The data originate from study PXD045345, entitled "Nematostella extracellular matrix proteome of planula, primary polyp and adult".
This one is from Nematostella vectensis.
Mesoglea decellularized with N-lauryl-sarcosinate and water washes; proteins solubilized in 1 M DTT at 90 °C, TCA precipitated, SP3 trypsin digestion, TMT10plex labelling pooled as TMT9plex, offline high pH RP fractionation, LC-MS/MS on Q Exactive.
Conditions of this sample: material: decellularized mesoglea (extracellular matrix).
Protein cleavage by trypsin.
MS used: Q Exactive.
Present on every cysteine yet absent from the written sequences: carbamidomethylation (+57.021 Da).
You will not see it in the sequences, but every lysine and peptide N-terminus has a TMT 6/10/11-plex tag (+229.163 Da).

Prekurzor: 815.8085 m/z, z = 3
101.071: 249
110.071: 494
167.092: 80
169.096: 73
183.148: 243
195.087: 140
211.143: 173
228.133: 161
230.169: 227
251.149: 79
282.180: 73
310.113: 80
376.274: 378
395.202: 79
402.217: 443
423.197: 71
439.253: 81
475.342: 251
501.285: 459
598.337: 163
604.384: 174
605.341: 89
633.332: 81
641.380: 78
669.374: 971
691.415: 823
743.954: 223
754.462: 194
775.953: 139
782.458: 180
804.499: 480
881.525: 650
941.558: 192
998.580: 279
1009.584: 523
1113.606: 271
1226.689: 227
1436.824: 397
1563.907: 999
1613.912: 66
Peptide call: GDVPAIVQPIIDGHLSEVK 99%
Modified residues: only the fixed ones
Bonds covered: 16 of 18
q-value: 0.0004
Protein match: MACPF domain-containing protein (NEMVEDRAFT_v1g196264, A7RF42)
Position in protein: 825-843
Protein's organism: Nematostella vectensis
Observed mass: 2444.404 Da
Fragment matches:
101.071 imm. Q
110.071 imm. H
167.092 internal-GH-CO
169.096 internal-PA
183.148 internal-PI-CO
195.087 internal-GH
211.143 internal-PI
228.133 internal-VQ
230.169 cleaved tag
251.149 internal-HL
282.180 internal-PAI
310.113 internal-DGH
376.274 y1
395.202 internal-GHLS
402.217 b2
423.197 internal-IDGH
439.253 internal-PIID
475.342 y2
501.285 b3
598.337 b4
604.384 y3
605.341 y9-NH3^2+
633.332 internal-PIIDGH
641.380 a5
669.374 b5
691.415 y4
754.462 a6
782.458 b6
804.499 y5
881.525 b7
941.558 y6
998.580 y7
1009.584 b8
1113.606 y8
1226.689 y9
1436.824 y11